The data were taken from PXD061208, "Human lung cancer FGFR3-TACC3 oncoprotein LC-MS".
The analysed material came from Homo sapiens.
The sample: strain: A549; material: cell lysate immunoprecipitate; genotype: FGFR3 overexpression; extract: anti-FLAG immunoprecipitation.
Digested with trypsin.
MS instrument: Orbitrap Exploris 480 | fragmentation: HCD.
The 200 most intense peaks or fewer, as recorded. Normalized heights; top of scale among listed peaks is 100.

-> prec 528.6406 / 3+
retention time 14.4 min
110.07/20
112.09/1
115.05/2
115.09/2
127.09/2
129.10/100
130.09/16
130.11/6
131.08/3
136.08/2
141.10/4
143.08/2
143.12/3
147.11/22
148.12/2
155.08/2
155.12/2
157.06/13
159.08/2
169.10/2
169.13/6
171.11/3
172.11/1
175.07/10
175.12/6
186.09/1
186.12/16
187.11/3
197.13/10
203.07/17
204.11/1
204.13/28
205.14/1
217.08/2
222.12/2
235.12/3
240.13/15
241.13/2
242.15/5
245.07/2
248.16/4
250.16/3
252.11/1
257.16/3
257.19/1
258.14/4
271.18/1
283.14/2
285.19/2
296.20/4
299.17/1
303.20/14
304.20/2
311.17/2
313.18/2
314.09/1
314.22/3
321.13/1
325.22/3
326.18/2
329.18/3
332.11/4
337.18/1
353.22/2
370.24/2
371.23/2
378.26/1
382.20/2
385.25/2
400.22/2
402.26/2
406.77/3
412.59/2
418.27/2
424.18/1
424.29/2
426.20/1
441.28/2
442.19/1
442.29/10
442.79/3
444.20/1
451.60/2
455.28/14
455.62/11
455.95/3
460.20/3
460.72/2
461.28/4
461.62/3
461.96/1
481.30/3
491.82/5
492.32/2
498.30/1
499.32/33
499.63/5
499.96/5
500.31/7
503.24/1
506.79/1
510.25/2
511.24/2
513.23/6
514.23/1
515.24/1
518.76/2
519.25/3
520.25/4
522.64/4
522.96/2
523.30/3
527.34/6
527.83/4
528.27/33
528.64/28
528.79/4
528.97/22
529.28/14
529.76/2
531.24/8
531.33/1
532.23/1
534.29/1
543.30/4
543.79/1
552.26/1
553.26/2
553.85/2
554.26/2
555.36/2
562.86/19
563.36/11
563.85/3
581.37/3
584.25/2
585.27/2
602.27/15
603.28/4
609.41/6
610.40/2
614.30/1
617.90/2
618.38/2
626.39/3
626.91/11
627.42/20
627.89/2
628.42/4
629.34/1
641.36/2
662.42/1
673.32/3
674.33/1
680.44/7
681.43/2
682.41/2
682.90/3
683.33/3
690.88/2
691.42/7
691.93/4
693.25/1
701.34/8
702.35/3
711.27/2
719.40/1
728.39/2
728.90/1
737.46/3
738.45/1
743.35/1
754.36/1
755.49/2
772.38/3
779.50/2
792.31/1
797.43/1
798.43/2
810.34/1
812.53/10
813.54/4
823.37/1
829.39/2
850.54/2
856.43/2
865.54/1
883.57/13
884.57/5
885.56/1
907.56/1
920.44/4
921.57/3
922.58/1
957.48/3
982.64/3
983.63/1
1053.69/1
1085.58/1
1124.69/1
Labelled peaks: y1 at 147.11, y2 at 204.13, y3 at 303.20, y4 at 402.26, y5 at 499.32, y5++ at 250.16, y6 at 627.42, y6++ at 314.22, y7++ at 378.26, y8 at 812.53, y8++ at 406.77, y9 at 883.57, y9++ at 442.29, y10 at 982.64, y10++ at 491.82, y11 at 1053.69, y12++ at 562.86, y13++ at 626.91, y13+++ at 418.27, y14++ at 691.42, y15+++ at 499.63, b2 at 203.07, b3 at 332.11, b4 at 460.20, b5 at 531.24, b6 at 602.27, b7 at 701.34, b8 at 772.38, b9 at 829.39, b11 at 1085.58, b11++ at 543.30, b13++ at 641.36, b15++ at 719.40, y1-H2O at 129.10, y1-NH3 at 130.09, y2-H2O at 186.12, y2-NH3 at 187.11, y3-H2O at 285.19, y6-NH3 at 610.40, y13-NH3++ at 618.38, y14-NH3++ at 682.90, b3-H2O at 314.09, b4-H2O at 442.19, b5-H2O at 513.23, b7-H2O at 683.33, b8-H2O at 754.36, b11-H2O++ at 534.29, a2 at 175.07, parent-H2O+++ at 522.64, parent-NH3+++ at 522.96, parent+++ at 528.64, internal AA-CO at 115.09, internal AA at 143.08, internal AV-CO at 143.12, internal PV-CO at 169.13, internal AV at 171.11, internal PV at 197.13, internal DE-CO at 217.08, internal EK-H2O at 240.13, internal AAV at 242.15, internal DE at 245.07, internal AGK at 257.16, internal EK at 258.14, internal KAA at 271.18, internal PVV at 296.20, internal AVAG at 299.17, internal EKA-H2O at 311.17, internal AAVA at 313.18, internal KPV at 325.22, internal EKA at 329.18, internal PVVG at 353.22, internal KAAV at 370.24, internal AGKK at 385.25, internal EKAA at 400.22, y1-H2O M+1 at 130.11, y1 M+1 at 148.12, y2 M+1 at 205.14, y3 M+1 at 304.20, y9++ M+1 at 442.79, y10++ M+1 at 492.32, y15+++ M+1 at 499.96, b5-H2O M+1 at 514.23, parent-NH3+++ M+1 at 523.30, parent+++ M+1 at 528.97, y12++ M+1 at 563.36, b6 M+1 at 603.28, y6 M+1 at 628.42, y14++ M+1 at 691.93, b7 M+1 at 702.35, y8 M+1 at 813.54, y9 M+1 at 884.57
Plausible peptides:
#1 SDEKAAVAGKKPVVGK (firm)
Modified residues: none
Chemical formula: C69H122N20O22
Calculated monoisotopic mass: 1582.9043 Da
Share of listed intensity explained: 66%
Source protein: Large ribosomal subunit protein uL4 (RPL4, P36578)
Protein positions: 365-380
Species: Homo sapiens
Residues the ladder does not order: none